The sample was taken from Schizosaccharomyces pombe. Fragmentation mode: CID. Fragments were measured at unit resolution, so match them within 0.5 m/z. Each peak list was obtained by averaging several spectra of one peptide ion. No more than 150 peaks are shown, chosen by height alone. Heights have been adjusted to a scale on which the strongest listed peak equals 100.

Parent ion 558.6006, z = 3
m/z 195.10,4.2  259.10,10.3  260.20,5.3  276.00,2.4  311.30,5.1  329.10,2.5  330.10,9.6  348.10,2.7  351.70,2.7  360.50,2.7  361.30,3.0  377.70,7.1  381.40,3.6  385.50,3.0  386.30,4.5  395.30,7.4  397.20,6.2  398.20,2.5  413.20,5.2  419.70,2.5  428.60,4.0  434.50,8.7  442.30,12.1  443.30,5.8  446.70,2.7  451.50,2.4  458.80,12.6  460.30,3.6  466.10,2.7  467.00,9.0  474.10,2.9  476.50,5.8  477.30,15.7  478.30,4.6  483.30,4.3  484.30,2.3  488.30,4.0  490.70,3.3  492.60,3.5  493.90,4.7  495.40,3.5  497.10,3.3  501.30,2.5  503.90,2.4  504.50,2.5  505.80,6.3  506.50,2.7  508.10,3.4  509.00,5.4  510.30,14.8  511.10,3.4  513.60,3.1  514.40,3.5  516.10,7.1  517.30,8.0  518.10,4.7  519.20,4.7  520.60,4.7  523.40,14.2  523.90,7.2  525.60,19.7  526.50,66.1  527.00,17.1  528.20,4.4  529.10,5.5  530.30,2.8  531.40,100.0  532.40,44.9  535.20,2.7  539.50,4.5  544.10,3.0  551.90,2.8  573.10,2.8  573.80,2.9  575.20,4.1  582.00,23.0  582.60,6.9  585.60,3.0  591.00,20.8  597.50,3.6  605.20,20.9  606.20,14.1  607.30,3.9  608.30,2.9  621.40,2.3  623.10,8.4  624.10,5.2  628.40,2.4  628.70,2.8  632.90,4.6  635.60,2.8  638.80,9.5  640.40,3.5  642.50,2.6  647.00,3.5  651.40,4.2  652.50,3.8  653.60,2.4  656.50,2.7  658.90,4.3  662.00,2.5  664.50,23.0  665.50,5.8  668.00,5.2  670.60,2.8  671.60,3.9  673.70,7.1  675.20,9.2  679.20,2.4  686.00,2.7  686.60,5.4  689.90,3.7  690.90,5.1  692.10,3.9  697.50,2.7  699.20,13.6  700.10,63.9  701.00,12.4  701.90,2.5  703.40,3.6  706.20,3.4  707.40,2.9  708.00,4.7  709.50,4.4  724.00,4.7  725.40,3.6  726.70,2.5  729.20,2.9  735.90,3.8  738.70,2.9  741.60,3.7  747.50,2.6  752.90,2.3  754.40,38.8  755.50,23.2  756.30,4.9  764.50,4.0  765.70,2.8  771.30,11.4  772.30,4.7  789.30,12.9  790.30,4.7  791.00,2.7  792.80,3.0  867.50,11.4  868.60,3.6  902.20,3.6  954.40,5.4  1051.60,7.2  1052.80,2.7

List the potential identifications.
QM[Oxidation]AM[Oxidation]EPSLDEIHLK (confident, 99%)

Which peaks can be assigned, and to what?
397.20: y3; 510.30: y4; 754.40: y6; 867.50: y7; 434.50: y7++; 1051.60: y9; 526.50: y9++; 591.00: y10++; 664.50: y11++; 700.10: y12++; 467.00: y12+++; 276.00: b2; 623.10: b5; 517.30: y9-H2O++; 259.10: b2-NH3; 330.10: b3-NH3; 605.20: b5-H2O; 789.30: b7-H2O; 511.10: y4 M+1; 755.50: y6 M+1; 790.30: b7-H2O M+1; 868.60: y7 M+1